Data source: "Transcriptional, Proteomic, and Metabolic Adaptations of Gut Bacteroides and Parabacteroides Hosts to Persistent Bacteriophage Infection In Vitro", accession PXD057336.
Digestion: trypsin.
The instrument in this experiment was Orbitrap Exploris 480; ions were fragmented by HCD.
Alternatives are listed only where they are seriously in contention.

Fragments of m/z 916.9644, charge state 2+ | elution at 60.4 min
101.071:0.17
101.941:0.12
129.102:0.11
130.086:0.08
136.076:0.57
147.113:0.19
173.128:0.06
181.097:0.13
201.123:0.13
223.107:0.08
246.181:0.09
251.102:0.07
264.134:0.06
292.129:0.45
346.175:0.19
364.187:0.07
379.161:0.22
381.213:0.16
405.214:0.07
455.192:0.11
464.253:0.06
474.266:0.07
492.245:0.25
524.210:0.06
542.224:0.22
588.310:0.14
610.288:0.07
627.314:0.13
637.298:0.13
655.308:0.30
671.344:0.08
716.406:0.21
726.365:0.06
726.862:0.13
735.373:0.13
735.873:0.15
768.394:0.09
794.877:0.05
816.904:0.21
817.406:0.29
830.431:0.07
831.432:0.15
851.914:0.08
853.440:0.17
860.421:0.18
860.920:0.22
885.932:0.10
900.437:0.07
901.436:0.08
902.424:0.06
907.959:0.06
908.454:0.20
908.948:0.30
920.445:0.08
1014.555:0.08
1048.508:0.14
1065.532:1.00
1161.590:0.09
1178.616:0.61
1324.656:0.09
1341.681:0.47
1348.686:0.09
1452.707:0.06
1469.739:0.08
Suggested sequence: ISYQYIFSDKNNNVK 0.99
Error: +2.1 ppm; Stretches of unproven order: F7-S8
Annotated peaks:
1065.532	y9
1178.616	y10
136.076	Imm-Y
1341.681	y11
292.129	int(YQ)
655.308	b5
908.948	precursor-NH3^2 isotope
817.406	y13^2 isotope
492.245	b4
379.161	int(SYQ)
860.920	y14^2 isotope
542.224	int(SYQY)
816.904	y13^2
716.406	y6
908.454	precursor-NH3^2
147.113	y1
346.175	b3-H2O
860.421	y14^2
101.071	Imm-Q
831.432	y7
735.873	y12^2 isotope
588.310	y5
1048.508	y9-NH3
627.314	a5
726.862	y12-NH3^2
735.373	y12^2
201.123	b2
637.298	b5-H2O
455.192	int(YQY)
129.102	y1-H2O
768.394	b6
1161.590	y10-NH3
1324.656	y11-NH3
246.181	y2
1469.739	y12
671.344	y11^2
130.086	y1-NH3
223.107	int(SY-CO)
901.436	y8-NH3
851.914	y14-NH3^2
405.214	int(QYI)
251.102	int(SY)
364.187	b3
474.266	y4
1452.707	y12-NH3
173.128	a2
907.959	precursor-H2O^2
264.134	int(YQ-CO)
464.253	a4
726.365	y12-H2O^2